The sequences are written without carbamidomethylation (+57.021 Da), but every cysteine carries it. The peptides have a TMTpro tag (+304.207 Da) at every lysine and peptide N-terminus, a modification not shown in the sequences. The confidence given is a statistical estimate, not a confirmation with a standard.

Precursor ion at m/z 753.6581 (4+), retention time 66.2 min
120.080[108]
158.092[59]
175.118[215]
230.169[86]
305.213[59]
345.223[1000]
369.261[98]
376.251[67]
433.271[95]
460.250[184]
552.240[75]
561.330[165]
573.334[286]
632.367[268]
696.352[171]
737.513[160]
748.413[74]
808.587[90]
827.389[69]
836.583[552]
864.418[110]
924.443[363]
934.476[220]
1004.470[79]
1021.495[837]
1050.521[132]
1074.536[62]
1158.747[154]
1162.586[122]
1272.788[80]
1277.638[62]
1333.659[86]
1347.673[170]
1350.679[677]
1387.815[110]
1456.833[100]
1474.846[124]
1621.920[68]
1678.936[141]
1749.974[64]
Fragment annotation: immonium F at 120.08, y1-NH3 at 158.09, y1 at 175.12, tag ion at 305.21, b1++ at 369.26, PPQND internal at 552.24, y5 at 696.35, b1 at 737.51, a2 at 808.59, y6 at 827.39, b2 at 836.58, y7 at 924.44, y8-NH3 at 1004.47, y8 at 1021.50, b5 at 1158.75, b6 at 1272.79, b7 at 1387.82, b8-H2O at 1456.83, b8 at 1474.85, b9 at 1621.92, b10 at 1678.94, b11 at 1749.97
Suggested sequence: KVPPQNDSFGAQLPPMHQQQR
Confidence: 0.99
Also possible: none
Monoisotopic mass: 3010.6056 Da
Precursor error: -0.8 ppm
Intensity explained: 49%
Cleavages seen: 14 of 20
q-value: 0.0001
Source protein: Far upstream element-binding protein 1 (Fubp1, Q3TUE1)
Taxon: Mus musculus
Stretches of unproven order: P3-Q5, Q12-L13, H17-Q20

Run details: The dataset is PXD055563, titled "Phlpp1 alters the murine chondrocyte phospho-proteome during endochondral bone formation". The sample was taken from Mus musculus. Recorded for this sample: material: chondrocytes; extract: total protein (unenriched); fraction: 12. Cleaved with trypsin. The data come from Orbitrap Fusion Lumos.